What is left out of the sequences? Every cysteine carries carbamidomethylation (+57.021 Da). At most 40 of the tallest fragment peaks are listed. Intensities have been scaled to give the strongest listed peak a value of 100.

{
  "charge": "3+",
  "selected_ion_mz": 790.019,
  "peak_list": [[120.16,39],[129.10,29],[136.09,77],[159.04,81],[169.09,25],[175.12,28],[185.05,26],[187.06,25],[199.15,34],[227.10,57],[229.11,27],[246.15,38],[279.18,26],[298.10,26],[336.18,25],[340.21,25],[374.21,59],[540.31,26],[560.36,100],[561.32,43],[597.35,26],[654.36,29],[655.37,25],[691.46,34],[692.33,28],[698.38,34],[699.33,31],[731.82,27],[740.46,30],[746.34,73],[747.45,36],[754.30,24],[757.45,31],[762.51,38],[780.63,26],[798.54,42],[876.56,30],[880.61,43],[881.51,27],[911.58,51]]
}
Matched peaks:
- 175.12: y1 +R
- 246.15: y2 +A
- 374.21: y3 +Q
- 560.36: y4 +W
- 746.34: y5 +W
- 336.18: b3 +YGD
- 798.54: b7
- 229.11: y2-NH3
- 698.38: b13-H3PO4^2
- 911.58: b8 or y15-H3PO4^2
- 757.45: precursor-H3PO4^3
- 136.09: imm(Y)
- 159.04: imm(W)
- 561.32: y4 iso1
Candidate: YGDILHVINAS(ph)DDEWWQAR
How sure: very strong
PTMs: phosphorylation on S11 | Formula: C103H147N28O35P | Monoisotopic mass: 2367.0321 Da | Share of listed intensity explained: 47% | Neutral mass: 2367.035 Da | Order taken from the database: Y1-D3, I4-V7, I8-E14

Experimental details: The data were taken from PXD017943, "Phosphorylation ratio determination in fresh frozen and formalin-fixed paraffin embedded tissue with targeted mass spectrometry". In terms of species, the sample is from Homo sapiens. These spectra were measured on Orbitrap Fusion Lumos. Fragment tolerance: 0.5 m/z.